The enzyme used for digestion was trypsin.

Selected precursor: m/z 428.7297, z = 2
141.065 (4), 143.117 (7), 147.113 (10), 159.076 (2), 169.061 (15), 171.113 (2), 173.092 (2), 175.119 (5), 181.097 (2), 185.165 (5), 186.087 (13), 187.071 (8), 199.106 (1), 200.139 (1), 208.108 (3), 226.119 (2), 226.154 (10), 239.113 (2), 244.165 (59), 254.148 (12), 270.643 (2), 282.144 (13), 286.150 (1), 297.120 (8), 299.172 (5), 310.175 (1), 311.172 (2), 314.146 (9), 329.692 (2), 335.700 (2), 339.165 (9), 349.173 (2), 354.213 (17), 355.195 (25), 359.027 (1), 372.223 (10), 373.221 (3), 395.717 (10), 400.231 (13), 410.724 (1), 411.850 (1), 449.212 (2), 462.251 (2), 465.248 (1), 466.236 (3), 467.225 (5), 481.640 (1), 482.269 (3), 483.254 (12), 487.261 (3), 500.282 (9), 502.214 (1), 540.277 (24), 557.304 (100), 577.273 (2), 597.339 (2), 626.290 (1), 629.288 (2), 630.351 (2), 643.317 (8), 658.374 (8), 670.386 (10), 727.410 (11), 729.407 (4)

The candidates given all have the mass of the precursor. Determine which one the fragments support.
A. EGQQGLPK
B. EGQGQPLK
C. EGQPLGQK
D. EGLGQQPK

Choice D (EGLGQQPK). In terms of matched b and y ions, the counts are 6 for A, 5 for B, 5 for C and 9 for D.

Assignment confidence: 99%
Fragment assignments: int GL-CO 143.117; y1 147.113; a2 159.076; b2-H2O 169.061; int GL 171.113; int GQ 186.087; b2 187.071; int QP 226.119; y2-H2O 226.154; y2 244.165; y5-NH3 2+ 270.643; b3-H2O 282.144; int LGQ 299.172; int GQQ 314.146; y6 2+ 335.700; b4-H2O 339.165; y3-H2O 354.213; y3-NH3 355.195; y3 372.223; b5-H2O 467.225; y4-H2O 482.269; y4-NH3 483.254; y4 500.282; y5-NH3 540.277; y5 557.304; y6 670.386; y7 727.410